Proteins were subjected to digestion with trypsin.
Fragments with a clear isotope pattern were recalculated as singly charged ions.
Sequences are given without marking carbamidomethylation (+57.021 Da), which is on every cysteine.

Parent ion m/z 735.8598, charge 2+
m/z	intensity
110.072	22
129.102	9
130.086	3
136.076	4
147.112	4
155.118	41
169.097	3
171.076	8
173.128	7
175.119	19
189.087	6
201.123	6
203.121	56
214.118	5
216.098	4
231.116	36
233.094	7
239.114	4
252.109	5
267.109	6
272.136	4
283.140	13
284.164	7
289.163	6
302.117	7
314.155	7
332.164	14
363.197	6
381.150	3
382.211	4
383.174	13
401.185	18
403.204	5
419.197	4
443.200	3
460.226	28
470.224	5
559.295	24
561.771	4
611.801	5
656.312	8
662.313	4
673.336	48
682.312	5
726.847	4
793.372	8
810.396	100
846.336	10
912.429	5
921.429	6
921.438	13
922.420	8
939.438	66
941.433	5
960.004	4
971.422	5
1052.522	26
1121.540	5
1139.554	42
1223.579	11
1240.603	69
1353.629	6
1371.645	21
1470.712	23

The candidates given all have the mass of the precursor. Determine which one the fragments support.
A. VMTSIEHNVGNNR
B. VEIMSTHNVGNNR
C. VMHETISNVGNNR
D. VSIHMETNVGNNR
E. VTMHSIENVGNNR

Best fit: A
b and y ions that find a matching peak: 17 for A, 9 for B, 10 for C, 8 for D and 11 for E.

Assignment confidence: 0.99
Peak annotations: 810.396: y(7) | 1240.603: y(11) | 939.438: y(8) | 203.121: a(2) | 673.336: y(6) | 1139.554: y(10) | 231.116: b(2) | 460.226: y(4) | 1052.522: y(9) | 559.295: y(5) | 1470.712: precursor | 110.072: immonium H | 1371.645: y(12) | 175.119: y(1) | 401.185: b(4)-H2O | 332.164: b(3) | 1223.579: y(11)-NH3 | 793.372: y(7)-NH3 | 171.076: int. TS-H2O | 922.420: y(8)-NH3 | 656.312: y(6)-NH3 | 314.155: b(3)-H2O | 173.128: int. SI-CO | 233.094: int. MT | 201.123: int. SI | 189.087: int. TS | 267.109: int. EH | 921.429: y(8)-H2O | 289.163: y(2) | 1353.629: y(12)-H2O | 214.118: int. NV | 912.429: b(8) | 611.801: y(11)-H2O^2 | 252.109: int. HN | 1121.540: y(10)-H2O | 403.204: y(3) | 470.224: y(8)^2 | 419.197: b(4) | 272.136: y(2)-NH3 | 561.771: y(10)-NH3^2 | 239.114: int. EH-CO | 381.150: int. EHN | 443.200: y(4)-NH3